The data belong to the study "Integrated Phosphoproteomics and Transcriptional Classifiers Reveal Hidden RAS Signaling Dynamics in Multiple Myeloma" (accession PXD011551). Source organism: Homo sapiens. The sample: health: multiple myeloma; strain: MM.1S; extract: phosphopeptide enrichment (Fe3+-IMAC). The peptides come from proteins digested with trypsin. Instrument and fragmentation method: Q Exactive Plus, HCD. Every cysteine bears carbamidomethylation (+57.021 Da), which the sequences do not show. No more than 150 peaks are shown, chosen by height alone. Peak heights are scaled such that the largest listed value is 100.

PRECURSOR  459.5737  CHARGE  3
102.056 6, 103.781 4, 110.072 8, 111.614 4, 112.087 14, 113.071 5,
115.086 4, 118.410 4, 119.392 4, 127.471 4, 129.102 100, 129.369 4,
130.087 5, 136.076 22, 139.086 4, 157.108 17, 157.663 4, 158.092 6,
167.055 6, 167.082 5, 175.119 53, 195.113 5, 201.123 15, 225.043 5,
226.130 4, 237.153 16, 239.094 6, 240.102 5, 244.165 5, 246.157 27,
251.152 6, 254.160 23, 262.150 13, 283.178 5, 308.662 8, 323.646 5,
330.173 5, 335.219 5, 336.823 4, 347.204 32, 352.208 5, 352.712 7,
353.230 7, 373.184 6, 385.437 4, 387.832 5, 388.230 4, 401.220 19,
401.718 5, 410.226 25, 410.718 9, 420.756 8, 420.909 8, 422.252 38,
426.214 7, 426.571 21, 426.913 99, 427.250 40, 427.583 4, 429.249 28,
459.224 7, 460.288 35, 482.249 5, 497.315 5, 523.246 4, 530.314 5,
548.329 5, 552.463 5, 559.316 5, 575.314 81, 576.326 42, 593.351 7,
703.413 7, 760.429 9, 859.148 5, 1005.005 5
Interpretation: RPVS(+79.97)PGKDITAR
Confidence: 0.99
PTMs: phosphorylation on S4 | Calculated monoisotopic mass: 1375.6973 Da | Precursor error: +1.4 ppm | Bonds covered: 9 of 11 | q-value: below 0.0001 | Protein match: Transcription factor HIVEP2 (HIVEP2, P31629) | Order not shown by the fragments: R1-P2, D8-I9
Fragment assignments: 112.09: Imm-R-NH3 | 157.11: y1-H2O | 158.09: y1-NH3 | 175.12: y1 | 246.16: y2 | 254.16: b2 | 283.18: int PGK | 330.17: y3-NH3 | 335.22: b3-H2O | 347.20: y3 | 352.21: y6 2+ | 352.71: b7-H3PO4 2+ | 353.23: b3 | 410.23: b8-H3PO4 2+ | 422.25: b4-H3PO4 | 426.91: precursor-H3PO4 3+ | 427.25: precursor-H3PO4 3+ iso1 | 427.58: precursor-H3PO4 3+ iso2 | 429.25: y8 2+ | 575.31: y5 | 576.33: b6-H3PO4 | 703.41: y6 | 760.43: y7